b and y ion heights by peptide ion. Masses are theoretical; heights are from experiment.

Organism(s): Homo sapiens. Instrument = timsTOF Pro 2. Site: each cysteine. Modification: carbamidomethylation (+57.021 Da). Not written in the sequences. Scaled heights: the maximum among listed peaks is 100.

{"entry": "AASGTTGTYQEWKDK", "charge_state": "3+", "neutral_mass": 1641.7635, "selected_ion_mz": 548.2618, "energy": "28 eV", "masses": [388.183, 390.235, 489.230, 576.314, 577.777, 628.301, 678.825, 705.357, 707.336, 750.852, 786.370, 833.415, 996.479, 1097.526, 1154.548, 1255.595], "heights": [21, 27, 12, 26, 44, 44, 51, 28, 27, 100, 22, 17, 35, 22, 22, 24], "label": ["b5+", "y3+", "b6+", "y4+", "y9++", "y10++", "y11++", "y5+", "y12++", "y13++", "y14++", "y6+", "y7+", "y8+", "y9+", "y10+"]}

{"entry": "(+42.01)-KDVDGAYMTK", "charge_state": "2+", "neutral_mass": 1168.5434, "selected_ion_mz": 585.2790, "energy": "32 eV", "masses": [248.160, 286.140, 379.201, 385.208, 500.235, 542.264, 613.301, 628.294, 670.323, 785.350, 791.357, 884.418, 999.445, 1023.445], "heights": [9, 30, 20, 19, 10, 18, 25, 30, 34, 100, 35, 17, 23, 20], "label": ["y2+", "b2+", "y3+", "b3+", "b4+", "y4+", "y5+", "b6+", "y6+", "y7+", "b7+", "y8+", "y9+", "b9+"]}

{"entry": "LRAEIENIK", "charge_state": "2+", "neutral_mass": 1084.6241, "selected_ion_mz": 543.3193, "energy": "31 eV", "masses": [270.192, 374.240, 470.272, 503.282, 583.356, 616.366, 712.399, 745.409, 816.446, 826.442, 939.526], "heights": [5, 11, 25, 11, 46, 7, 46, 11, 18, 100, 4], "label": ["b2+", "y3+", "b4+", "y4+", "b5+", "y5+", "b6+", "y6+", "y7+", "b7+", "b8+"]}

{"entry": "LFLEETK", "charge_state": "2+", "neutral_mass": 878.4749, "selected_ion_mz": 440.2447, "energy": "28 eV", "masses": [248.160, 261.160, 374.244, 377.203, 503.286, 506.246, 619.330, 766.398], "heights": [34, 43, 16, 49, 19, 100, 78, 60], "label": ["y2+", "b2+", "b3+", "y3+", "b4+", "y4+", "y5+", "y6+"]}